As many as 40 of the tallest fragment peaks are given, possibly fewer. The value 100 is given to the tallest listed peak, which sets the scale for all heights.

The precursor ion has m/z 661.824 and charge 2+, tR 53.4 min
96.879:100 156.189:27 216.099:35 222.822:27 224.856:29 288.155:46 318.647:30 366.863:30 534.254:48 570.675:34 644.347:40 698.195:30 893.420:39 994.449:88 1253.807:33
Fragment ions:
893.420	y8+
994.449	y9+
216.099	b2+
What it could be: {"NTITSSTAM[Oxidation]QPR": 0.90}
PTMs: oxidation on M9; Chemical formula: C52H91N17O21S; Share of listed intensity explained: 26%; Bond coverage: 3 of 11; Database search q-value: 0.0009; Protein match: Uncharacterized protein YEL043W (YEL043W, P32618); Residues: 153-164; Species: Saccharomyces cerevisiae; Order taken from the database: N1-T2, S5-R12

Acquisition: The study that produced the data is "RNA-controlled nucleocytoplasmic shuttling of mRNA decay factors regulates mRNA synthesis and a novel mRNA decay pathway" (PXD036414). The analysed material came from Saccharomyces cerevisiae. Recorded for this sample: treatment: anti-FLAG pull-down (bait Xrn1-FLAG); extract: SDS-PAGE in-gel tryptic digest. The peptides result from digestion with trypsin. Acquisition details: instrument Q Exactive, fragmentation HCD.